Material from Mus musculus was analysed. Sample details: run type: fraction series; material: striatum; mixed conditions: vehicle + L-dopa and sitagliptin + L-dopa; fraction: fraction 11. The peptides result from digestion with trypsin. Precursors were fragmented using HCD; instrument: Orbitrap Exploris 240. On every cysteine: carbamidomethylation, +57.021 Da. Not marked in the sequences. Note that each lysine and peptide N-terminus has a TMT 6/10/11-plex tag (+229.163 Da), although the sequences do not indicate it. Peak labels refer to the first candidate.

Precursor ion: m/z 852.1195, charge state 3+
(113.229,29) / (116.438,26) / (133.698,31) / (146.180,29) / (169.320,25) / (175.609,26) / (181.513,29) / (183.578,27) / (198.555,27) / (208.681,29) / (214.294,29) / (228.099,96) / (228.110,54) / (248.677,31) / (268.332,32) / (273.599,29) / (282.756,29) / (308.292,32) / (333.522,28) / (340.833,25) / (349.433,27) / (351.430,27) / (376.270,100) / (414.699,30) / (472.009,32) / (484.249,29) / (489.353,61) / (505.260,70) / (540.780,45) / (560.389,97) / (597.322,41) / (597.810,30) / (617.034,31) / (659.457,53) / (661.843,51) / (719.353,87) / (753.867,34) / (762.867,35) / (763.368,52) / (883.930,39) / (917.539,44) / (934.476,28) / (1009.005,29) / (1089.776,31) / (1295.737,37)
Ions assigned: 376.270 (y1 +K) | 489.353 (y2 +L) | 560.389 (y3 +A) | 659.457 (y4 +V) | 917.539 (y6 +EE) | 505.260 (b6++) | 540.780 (b7++ +A) | 597.322 (b8++ +L) | 661.843 (b9++ +E) | 719.353 (b10++ +D) | 762.867 (b11++ +S) | 883.930 (b13++ +LE) | 753.867 (b11-H2O++) | 763.368 (b11++ isotope)
Top candidate: FRDFVDALEDSLEEVALK (99%)
Mods: only the fixed ones; Intensity explained: 45%; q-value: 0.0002; Protein's organism: Mus musculus; Observed mass: 2553.337 Da; Stretches of unproven order: F1-D6